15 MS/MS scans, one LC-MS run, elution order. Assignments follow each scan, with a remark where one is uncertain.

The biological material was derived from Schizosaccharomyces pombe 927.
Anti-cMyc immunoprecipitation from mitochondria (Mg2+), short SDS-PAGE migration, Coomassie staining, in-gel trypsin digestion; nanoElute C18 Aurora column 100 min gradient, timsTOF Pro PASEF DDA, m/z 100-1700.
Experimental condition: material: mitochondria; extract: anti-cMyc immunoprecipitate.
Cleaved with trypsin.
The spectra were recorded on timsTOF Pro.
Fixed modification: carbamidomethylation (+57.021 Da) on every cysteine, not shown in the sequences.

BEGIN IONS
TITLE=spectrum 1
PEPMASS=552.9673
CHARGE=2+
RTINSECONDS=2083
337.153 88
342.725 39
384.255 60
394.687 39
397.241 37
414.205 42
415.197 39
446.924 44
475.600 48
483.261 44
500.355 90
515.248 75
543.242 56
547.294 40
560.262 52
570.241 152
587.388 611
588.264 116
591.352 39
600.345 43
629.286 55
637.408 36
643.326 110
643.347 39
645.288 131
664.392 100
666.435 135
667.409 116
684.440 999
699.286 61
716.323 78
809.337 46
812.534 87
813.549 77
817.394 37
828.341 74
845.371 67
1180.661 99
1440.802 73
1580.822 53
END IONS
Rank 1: no reliable match

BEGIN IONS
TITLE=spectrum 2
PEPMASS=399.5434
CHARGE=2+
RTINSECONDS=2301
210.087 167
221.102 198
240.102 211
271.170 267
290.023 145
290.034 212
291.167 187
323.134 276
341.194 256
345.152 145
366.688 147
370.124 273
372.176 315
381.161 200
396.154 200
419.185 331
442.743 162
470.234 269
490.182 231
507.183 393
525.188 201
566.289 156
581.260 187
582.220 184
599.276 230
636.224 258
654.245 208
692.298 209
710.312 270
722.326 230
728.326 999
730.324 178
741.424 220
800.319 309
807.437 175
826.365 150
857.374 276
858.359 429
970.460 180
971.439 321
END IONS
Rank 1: unidentified

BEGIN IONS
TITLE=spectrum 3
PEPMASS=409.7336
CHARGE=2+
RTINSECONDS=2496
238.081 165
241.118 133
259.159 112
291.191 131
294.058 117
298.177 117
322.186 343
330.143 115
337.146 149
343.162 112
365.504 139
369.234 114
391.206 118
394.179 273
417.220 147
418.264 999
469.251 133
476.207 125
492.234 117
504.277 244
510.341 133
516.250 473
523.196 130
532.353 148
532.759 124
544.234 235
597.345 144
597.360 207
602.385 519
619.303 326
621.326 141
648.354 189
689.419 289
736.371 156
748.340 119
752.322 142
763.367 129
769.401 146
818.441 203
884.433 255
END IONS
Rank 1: ESAIASLK (0.65)
Interpreted peaks:
418.264	y4
602.385	y6
689.419	y7

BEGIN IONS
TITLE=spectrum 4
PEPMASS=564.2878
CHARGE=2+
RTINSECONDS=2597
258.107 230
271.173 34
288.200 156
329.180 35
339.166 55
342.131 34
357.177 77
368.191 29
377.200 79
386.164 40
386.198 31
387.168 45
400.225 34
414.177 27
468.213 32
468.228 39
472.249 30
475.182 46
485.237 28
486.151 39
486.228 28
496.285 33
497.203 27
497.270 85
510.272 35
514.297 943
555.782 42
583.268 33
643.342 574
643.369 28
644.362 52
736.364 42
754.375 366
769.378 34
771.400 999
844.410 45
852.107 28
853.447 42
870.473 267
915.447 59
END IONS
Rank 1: none found

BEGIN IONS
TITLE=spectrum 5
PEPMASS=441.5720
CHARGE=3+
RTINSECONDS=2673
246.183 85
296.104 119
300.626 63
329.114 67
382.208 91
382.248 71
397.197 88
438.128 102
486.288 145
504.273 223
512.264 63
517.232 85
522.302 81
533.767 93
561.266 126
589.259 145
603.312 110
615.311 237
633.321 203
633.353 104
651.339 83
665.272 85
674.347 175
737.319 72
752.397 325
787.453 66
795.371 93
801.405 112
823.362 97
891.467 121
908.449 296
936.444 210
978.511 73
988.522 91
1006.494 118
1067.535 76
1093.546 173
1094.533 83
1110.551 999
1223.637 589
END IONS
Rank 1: VLSDRTEYALR (0.90)
Interpreted peaks:
512.264	y8 2+
522.302	y4
603.312	y10-H2O 2+
651.339	y5
752.397	y6
801.405	b7
891.467	y7-NH3
1006.494	y8-NH3
1110.551	y9
1223.637	y10

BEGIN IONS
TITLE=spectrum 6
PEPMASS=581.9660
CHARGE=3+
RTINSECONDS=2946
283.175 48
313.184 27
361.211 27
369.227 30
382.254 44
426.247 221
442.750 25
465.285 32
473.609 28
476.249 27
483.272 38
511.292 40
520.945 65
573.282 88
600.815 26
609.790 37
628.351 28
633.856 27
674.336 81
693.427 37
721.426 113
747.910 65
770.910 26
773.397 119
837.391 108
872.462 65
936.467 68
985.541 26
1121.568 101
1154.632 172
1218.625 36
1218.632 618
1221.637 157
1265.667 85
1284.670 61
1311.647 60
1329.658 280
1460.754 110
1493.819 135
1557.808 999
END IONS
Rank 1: unidentified

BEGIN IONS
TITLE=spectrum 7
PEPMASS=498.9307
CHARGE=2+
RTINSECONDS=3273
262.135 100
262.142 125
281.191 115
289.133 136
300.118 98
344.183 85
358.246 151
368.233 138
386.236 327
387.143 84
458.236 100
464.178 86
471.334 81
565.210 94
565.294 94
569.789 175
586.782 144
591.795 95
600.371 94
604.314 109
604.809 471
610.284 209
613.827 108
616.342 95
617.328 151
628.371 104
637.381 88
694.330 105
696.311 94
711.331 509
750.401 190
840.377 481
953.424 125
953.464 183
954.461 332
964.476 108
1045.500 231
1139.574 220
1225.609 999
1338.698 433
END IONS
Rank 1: no confident match

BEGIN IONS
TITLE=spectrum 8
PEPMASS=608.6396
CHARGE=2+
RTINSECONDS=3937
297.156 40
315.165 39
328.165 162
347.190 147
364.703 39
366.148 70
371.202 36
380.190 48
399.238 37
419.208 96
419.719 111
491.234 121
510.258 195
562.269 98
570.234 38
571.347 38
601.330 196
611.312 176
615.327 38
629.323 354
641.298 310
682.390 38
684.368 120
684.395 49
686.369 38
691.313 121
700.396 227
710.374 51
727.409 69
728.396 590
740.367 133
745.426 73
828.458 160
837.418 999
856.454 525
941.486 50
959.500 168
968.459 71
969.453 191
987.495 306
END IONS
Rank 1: not identified

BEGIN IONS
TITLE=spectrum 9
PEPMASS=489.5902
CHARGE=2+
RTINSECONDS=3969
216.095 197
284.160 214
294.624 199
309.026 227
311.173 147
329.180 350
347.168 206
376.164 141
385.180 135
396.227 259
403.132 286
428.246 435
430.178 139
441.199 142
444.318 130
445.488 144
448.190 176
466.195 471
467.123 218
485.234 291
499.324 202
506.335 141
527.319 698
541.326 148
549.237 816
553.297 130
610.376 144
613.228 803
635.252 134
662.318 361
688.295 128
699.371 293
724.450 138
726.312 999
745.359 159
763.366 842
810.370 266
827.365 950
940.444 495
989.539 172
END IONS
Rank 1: no confident match

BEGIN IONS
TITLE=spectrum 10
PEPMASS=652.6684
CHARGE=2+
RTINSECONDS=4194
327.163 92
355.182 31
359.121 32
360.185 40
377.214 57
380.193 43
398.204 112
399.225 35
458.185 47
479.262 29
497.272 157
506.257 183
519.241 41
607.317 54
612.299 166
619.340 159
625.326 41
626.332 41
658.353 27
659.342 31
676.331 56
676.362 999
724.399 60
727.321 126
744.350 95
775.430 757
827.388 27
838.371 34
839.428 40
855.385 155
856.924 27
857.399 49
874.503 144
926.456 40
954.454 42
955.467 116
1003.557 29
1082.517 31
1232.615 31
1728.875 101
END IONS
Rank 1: no reliable match

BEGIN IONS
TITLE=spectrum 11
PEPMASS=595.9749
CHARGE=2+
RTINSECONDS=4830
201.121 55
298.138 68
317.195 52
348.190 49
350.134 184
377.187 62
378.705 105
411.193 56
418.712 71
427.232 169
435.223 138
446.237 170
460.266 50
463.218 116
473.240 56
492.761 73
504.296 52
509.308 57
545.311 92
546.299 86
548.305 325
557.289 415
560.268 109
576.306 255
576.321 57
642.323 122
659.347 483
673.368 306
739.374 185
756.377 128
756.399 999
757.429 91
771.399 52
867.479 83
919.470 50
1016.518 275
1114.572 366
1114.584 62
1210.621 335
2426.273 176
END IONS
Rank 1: no peptide assigned

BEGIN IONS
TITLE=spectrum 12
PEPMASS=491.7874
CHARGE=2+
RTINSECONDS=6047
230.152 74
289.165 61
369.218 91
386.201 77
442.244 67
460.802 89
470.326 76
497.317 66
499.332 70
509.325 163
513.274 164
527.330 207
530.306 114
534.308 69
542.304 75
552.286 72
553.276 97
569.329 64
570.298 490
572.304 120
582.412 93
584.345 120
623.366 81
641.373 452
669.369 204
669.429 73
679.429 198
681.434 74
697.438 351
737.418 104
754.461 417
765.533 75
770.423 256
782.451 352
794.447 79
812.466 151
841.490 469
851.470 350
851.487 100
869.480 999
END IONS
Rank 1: IDINAAIPR (0.90)
Interpreted peaks:
369.218	y7-NH3 2+
527.330	y5
641.373	y6
737.418	y7-NH3
754.461	y7
851.470	y8-H2O
869.480	y8

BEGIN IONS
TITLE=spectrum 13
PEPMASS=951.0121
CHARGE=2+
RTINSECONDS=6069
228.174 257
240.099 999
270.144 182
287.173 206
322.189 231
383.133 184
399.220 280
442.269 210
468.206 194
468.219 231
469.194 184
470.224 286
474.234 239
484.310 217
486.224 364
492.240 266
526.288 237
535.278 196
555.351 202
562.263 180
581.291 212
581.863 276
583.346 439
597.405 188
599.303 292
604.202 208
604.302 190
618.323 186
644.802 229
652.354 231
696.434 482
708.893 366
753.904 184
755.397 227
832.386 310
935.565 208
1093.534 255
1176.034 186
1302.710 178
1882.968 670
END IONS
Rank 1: QEEVIPYGLLVWAGGNR (0.55)
Interpreted peaks:
240.099	b2-H2O
468.206	b4-H2O
469.194	b4-NH3
474.234	y5
486.224	b4
581.291	b5-H2O
599.303	b5
1302.710	y12

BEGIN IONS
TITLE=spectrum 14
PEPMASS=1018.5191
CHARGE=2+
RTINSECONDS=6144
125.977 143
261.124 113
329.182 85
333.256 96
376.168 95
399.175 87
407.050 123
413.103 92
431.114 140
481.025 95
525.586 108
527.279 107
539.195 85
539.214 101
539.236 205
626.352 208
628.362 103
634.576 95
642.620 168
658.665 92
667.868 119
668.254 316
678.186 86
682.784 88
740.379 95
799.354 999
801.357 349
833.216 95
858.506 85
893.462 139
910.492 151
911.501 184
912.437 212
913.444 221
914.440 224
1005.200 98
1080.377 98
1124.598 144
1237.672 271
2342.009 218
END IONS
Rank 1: no peptide assigned

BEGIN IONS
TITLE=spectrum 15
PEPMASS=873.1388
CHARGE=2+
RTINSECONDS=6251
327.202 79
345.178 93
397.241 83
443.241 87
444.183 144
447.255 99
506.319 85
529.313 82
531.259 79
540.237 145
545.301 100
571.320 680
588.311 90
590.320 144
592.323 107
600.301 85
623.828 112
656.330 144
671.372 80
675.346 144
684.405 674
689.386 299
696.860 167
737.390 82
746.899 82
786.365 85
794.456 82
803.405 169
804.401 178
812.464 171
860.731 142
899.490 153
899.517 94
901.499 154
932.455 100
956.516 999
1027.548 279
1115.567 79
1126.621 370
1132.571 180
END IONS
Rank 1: no confident match